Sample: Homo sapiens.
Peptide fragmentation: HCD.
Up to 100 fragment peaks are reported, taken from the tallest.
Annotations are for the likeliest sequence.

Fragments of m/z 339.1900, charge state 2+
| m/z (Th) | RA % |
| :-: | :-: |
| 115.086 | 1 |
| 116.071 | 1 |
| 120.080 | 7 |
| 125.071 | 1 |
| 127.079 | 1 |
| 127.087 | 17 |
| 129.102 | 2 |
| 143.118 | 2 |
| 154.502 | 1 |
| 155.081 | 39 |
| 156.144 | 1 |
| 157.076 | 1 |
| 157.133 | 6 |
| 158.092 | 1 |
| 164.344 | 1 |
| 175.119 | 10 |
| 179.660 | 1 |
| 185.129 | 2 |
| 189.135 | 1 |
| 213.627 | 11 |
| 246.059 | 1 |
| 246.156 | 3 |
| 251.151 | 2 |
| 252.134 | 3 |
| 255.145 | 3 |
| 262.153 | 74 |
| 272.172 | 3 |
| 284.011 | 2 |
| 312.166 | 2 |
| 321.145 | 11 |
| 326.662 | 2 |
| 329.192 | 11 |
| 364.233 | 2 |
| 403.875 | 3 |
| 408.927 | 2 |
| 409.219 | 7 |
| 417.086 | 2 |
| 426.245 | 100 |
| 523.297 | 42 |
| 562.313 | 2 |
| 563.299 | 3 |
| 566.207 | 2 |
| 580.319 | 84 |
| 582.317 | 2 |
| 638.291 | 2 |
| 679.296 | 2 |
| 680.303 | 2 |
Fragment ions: y1 +R at 175.119 | y2 +P at 272.172 | y3 +G at 329.192 | y4 +P at 426.245 | y4(2+) at 213.627 | y5 +P at 523.297 | y5(2+) at 262.153 | y6 +G at 580.319 | b2 +PG at 155.081 | b3 +P at 252.134 | y1-17 at 158.092 | y2-17 at 255.145 | y3-17 at 312.166 | y4-17 at 409.219 | a2 at 127.087
Candidate: PGPPGPR 0.99
Mods: none
Formula: C30H48N10O8
Calculated monoisotopic mass: 676.3657 Da
Mass error: -0.3 ppm